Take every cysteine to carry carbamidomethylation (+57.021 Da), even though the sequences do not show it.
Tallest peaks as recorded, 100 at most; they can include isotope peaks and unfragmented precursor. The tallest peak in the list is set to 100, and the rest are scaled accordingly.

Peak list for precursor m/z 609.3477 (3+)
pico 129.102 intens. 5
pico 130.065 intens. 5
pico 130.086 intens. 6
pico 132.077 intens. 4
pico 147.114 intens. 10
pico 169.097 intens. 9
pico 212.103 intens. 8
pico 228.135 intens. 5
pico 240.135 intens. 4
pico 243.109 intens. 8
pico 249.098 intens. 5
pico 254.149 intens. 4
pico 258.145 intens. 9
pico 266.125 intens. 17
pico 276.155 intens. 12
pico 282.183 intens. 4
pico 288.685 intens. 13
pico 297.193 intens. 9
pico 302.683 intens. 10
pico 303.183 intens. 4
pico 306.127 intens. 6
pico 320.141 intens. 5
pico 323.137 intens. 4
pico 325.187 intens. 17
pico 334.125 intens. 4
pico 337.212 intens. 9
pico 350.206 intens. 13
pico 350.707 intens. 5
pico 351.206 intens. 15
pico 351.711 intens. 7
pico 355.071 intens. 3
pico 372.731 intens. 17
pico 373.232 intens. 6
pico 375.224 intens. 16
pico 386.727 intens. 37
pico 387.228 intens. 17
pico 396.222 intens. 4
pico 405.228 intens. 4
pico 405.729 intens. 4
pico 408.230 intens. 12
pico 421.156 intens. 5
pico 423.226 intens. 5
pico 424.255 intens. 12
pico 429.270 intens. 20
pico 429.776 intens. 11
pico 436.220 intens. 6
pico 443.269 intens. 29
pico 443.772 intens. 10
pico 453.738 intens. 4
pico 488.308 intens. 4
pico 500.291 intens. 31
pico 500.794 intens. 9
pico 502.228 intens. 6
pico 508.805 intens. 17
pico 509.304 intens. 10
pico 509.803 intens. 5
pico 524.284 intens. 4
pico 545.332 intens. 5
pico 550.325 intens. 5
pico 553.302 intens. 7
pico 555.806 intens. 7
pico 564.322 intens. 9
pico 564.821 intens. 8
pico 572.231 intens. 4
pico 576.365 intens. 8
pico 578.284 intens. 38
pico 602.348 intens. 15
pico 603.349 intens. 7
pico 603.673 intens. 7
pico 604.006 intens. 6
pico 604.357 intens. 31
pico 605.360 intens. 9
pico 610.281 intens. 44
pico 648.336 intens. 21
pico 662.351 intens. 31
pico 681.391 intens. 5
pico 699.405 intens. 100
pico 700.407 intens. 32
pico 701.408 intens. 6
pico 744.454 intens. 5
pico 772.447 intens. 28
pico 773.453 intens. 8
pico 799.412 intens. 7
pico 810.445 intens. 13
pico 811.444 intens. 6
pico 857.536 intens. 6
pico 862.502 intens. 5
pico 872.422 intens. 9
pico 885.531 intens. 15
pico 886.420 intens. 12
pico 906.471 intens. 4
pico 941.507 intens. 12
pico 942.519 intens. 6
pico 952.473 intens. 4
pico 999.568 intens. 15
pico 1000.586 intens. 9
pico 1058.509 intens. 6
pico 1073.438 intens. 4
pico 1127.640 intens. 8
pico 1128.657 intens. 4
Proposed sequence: HQK[Methyl]PVPALNQPGGIVEK
Certainty: probable, 90%
Elemental formula: C82H136N24O23
Backbone bonds with an ion: 13 of 16
Peaks accounted for:
129.102 y(1)-H2O
130.086 y(1)-NH3
147.114 y(1)
169.097 internal PA
212.103 internal PGG
228.135 internal LN
243.109 internal NQ
249.098 b(2)-NH3
258.145 y(2)-H2O
266.125 b(2)
276.155 y(2)
282.183 internal PAL
302.683 b(5)++
303.183 b(5)++ 13C
325.187 internal PGGI
350.206 y(7)++
350.707 y(7)++ 13C
351.206 b(6)++
351.711 b(6)++ 13C
375.224 y(3)
386.727 b(7)++
387.228 b(7)++ 13C
396.222 internal PALN
405.228 y(8)-H2O++
405.729 y(8)-H2O++ 13C
424.255 internal PGGIV
443.269 b(8)++
443.772 b(8)++ 13C
488.308 y(4)
500.291 b(9)++
500.794 b(9)++ 13C
524.284 internal PALNQ
545.332 y(5)
553.302 internal PGGIVE
555.806 b(10)-NH3++
564.322 b(10)++
564.821 b(10)++ 13C
576.365 a(5)
602.348 y(6)
603.349 y(6) 13C
603.673 p-NH3+++
604.006 p-NH3+++ 13C
604.357 b(5)
605.360 b(5) 13C
681.391 y(7)-H2O
699.405 y(7)
700.407 y(7) 13C
701.408 y(7) 13C2
744.454 a(7)
772.447 b(7)
773.453 b(7) 13C
857.536 a(8)
885.531 b(8)
941.507 y(9)
942.519 y(9) 13C
999.568 b(9)
1127.640 b(10)

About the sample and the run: Proteins were cut into peptides with trypsin. Which instrument and fragmentation? Q Exactive and HCD.